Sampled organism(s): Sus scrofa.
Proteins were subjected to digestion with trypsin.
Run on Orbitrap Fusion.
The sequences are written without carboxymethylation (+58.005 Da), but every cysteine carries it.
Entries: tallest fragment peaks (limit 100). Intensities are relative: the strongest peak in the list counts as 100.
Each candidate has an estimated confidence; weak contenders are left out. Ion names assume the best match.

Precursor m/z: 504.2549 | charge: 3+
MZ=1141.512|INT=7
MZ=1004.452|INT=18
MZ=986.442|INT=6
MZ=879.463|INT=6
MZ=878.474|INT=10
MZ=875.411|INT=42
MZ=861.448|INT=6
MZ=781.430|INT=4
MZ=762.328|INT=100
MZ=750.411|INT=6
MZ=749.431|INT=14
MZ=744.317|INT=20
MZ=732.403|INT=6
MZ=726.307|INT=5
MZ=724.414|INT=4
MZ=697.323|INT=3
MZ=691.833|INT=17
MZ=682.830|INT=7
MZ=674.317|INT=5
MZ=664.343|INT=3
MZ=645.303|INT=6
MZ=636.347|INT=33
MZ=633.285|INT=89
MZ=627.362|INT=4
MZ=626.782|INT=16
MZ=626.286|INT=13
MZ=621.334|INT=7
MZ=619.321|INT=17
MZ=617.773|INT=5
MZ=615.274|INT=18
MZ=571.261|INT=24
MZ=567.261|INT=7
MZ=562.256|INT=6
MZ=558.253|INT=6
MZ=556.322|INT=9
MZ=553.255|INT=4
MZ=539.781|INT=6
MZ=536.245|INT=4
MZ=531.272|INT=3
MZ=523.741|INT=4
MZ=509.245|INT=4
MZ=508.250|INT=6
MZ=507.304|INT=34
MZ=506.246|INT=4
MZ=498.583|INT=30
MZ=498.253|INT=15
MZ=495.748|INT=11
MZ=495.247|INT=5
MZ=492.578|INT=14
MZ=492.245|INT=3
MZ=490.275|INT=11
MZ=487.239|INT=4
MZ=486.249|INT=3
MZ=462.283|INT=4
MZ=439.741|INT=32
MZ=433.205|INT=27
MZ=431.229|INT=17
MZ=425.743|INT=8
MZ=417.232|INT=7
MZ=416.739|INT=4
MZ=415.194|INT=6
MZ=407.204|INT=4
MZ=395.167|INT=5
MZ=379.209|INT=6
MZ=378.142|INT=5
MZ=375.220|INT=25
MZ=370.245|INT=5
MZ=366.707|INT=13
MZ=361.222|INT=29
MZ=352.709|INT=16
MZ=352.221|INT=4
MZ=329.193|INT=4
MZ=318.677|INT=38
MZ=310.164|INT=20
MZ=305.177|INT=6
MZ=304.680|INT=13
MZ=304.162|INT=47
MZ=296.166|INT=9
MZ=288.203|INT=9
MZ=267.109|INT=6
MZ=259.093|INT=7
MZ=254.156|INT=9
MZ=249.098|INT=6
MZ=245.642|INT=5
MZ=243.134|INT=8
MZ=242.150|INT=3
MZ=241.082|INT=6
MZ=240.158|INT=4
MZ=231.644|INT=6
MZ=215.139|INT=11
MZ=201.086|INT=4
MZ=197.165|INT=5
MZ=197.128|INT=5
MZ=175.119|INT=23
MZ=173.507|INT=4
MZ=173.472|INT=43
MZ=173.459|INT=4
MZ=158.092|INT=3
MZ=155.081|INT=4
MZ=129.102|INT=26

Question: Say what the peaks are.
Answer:
mz,ion
175.119,y1
304.162,y2
433.205,y3
633.285,y5
762.328,y6
875.411,y7
1004.452,y8
1141.512,y9
571.261,y9^2
691.833,y11^2
370.245,b3
507.304,b4
254.156,b4^2
636.347,b5
318.677,b5^2
749.431,b6
375.220,b6^2
878.474,b7
439.741,b7^2
539.781,b9^2
158.092,y1-17
415.194,y3-18
615.274,y5-18
744.317,y6-18
986.442,y8-18
562.256,y9-18^2
626.286,y10-18^2
626.782,y10-17^2
682.830,y11-18^2
490.275,b4-17
245.642,b4-17^2
619.321,b5-17
310.164,b5-17^2
732.403,b6-17
366.707,b6-17^2
861.448,b7-17
431.229,b7-17^2
495.748,b8-17^2
531.272,b9-17^2
498.253,parent-18^3
498.583,parent-17^3
201.086,internal EA
215.139,internal EL-28
241.082,internal EE-18
242.150,internal LQ
243.134,internal EL
249.098,internal HE-18
259.093,internal EE
267.109,internal HE
379.209,internal LQH
395.167,internal QHE
508.250,internal LQHE

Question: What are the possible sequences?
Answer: KLQHELEEAEER
Posterior probability: 99%

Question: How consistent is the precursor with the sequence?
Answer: Computed m/z 504.2547, giving +0.4 ppm error.